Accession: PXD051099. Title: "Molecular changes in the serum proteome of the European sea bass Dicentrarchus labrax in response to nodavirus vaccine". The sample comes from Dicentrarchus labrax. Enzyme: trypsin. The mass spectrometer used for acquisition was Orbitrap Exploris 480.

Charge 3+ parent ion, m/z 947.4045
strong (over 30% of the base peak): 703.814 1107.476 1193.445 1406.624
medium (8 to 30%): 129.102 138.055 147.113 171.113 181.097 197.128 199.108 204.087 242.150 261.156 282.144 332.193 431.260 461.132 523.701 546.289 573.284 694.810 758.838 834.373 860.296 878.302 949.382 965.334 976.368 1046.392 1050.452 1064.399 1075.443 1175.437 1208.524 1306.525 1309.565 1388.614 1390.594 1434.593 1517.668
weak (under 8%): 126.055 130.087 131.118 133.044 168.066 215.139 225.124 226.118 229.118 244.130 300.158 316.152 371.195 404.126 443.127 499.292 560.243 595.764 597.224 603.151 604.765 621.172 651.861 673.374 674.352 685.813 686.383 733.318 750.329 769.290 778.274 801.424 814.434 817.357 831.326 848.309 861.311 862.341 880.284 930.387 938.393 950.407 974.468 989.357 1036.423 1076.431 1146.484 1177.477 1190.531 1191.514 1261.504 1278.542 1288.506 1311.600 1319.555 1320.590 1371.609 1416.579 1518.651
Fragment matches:
| m/z | ion |
|---|---|
| 147.113 | y1 +K |
| 261.156 | y2 +N |
| 332.193 | y3 +A |
| 431.260 | y4 +V |
| 546.289 | y5 +D |
| 674.352 | y6 +Q |
| 834.373 | y7 +C[Carbamidomethyl] |
| 1050.452 | y9 +TD |
| 1107.476 | y10 +G |
| 1208.524 | y11 +T |
| 604.765 | y11++ |
| 1309.565 | y12 +T |
| 1406.624 | y13 +P |
| 703.814 | y13++ |
| 1190.531 | y21++ |
| 461.132 | b4 |
| 621.172 | b5 +C[Carbamidomethyl] |
| 878.302 | b7 +KE |
| 965.334 | b8 +S |
| 1064.399 | b9 +V |
| 1193.445 | b10 +E |
| 597.224 | b10++ |
| 1306.525 | b11 +I |
| 1434.593 | b12 +Q |
| 129.102 | y1-H2O |
| 130.087 | y1-NH3 |
| 244.130 | y2-NH3 |
| 817.357 | y7-NH3 |
| 595.764 | y11-H2O++ |
| 1388.614 | y13-H2O |
| 694.810 | y13-H2O++ |
| 1517.668 | y14-NH3 |
| 758.838 | y14-H2O++ |
| 443.127 | b4-H2O |
| 603.151 | b5-H2O |
| 860.296 | b7-H2O |
| 1046.392 | b9-H2O |
| 523.701 | b9-H2O++ |
| 1175.437 | b10-H2O |
| 1288.506 | b11-H2O |
| 1416.579 | b12-H2O |
| 1278.542 | a11 |
| 171.113 | int VA |
| 181.097 | int PT-H2O |
| 199.108 | int PT |
| 226.118 | int QP |
| 229.118 | int VE |
| 242.150 | int IQ |
| 282.144 | int PTT-H2O |
| 300.158 | int PTT |
| 316.152 | int ESV |
| 371.195 | int EIQ |
| 404.126 | int DC[Carbamidomethyl]Q |
| 133.044 | Imm-C(cam) |
Proposed peptide: C[Pyro-carbamidomethyl]SETC[Carbamidomethyl]KESVEIQPTTGTDC[Carbamidomethyl]QDVANK
Certainty: 0.70
Precursor neutral mass: 2839.192 Da